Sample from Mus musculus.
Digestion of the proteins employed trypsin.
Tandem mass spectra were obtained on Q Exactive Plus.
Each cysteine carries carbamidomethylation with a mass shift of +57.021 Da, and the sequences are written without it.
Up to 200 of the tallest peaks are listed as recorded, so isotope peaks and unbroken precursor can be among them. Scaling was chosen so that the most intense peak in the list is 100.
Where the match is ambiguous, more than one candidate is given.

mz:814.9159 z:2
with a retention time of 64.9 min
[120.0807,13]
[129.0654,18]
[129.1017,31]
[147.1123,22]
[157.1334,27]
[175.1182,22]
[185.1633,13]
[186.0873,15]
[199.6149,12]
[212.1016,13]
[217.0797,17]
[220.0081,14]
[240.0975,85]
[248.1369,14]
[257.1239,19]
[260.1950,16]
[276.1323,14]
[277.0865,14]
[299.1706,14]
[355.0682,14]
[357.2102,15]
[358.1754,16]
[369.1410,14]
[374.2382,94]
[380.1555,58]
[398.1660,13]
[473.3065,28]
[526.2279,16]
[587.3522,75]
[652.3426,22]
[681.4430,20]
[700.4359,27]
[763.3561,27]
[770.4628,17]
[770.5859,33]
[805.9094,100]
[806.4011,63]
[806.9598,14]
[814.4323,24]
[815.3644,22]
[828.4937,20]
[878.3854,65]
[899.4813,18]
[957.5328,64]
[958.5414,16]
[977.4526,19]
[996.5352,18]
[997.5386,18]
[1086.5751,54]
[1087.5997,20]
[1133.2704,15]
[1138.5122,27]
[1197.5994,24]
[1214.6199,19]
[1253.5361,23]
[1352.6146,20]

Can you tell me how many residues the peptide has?
Peptide length = 14 residues.

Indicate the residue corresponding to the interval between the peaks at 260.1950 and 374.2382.
Gap of 114.0432 observed, consistent with residue mass 114.0429 for asparagine (N).

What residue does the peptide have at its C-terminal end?
K, that is, lysine.

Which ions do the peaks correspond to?
parent-H2O++ 805.9094, y3 374.2382, b2-NH3 240.0975, y5 587.3522, y8 957.5328, parent-NH3++ 806.4011, y9 1086.5751, y1-H2O 129.1017, y4 473.3065, b10-H2O 1138.5122, y6 700.4359, y10-NH3 1197.5994, y1 147.1123, b12-NH3 1352.6146, y7 828.4937, b2 257.1239, y8 13C 958.5414, y2 260.1950, b5-NH3 526.2279, int(QG) 186.0873, y3-NH3 357.2102, b4-NH3 398.1660

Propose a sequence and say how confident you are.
{"QQGTQEEQLNVNLK": "99%"}

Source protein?
Basal cell adhesion molecule (Bcam, Q9R069), residues 299 to 312.